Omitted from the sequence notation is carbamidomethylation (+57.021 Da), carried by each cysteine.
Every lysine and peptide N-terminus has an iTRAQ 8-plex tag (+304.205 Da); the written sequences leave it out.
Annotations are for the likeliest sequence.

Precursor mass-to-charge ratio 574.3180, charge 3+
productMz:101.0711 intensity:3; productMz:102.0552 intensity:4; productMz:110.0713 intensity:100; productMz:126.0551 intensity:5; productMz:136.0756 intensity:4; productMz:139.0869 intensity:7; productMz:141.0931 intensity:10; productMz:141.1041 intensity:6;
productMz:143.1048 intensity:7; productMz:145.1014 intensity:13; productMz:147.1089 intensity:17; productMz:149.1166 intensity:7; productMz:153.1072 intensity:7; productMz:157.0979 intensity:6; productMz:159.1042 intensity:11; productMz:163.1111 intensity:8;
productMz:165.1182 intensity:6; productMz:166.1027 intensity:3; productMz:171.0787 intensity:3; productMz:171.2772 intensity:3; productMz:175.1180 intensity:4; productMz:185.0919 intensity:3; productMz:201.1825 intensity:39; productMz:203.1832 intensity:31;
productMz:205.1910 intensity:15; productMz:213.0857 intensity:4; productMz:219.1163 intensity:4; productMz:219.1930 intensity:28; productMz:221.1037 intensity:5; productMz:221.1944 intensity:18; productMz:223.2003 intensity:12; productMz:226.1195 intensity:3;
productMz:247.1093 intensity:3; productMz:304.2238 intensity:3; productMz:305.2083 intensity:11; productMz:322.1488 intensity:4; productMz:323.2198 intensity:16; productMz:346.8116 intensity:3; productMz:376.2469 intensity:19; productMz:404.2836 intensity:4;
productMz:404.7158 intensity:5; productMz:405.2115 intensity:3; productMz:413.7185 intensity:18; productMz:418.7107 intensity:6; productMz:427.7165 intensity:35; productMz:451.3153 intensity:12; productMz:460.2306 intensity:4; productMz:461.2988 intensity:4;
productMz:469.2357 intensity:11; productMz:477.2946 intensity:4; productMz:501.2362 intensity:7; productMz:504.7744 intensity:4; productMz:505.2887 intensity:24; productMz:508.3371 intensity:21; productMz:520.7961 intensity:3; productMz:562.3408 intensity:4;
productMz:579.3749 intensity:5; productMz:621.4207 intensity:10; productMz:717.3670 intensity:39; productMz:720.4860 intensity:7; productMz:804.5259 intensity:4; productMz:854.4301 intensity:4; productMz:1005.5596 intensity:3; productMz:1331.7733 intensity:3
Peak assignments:
y1 +K 451.32
y2 +G 508.34
y3 +L 621.42
y4 +V 720.49
b1 +A 376.25
b2 +E 505.29
b4 +PD 717.37
b5 +H 854.43
b5++ 427.72
b6++ +M[+15.9949] 501.24
b5-H2O++ 418.71
a2 477.29
internal PD-CO 185.09
internal PD 213.09
internal M[+15.9949]V-CO 219.12
internal M[+15.9949]V 247.11
imm(E) 102.06
imm(H) 110.07
whole tag 305.21
Proposed peptide: AEPDHM[+15.9949]VLGK
P(correct): 0.99
Competing matches: none close
Modified residues: oxidation on M6
Precursor mass error: -6.8 ppm

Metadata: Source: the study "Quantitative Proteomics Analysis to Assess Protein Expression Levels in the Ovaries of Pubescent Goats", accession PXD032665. Sampled organism(s): Capra hircus. Recorded for this sample: strain: Anhui white goat; material: ovary; itraq mix: prepubertal and pubertal ovaries. The sample was digested using trypsin. The data come from Q Exactive HF.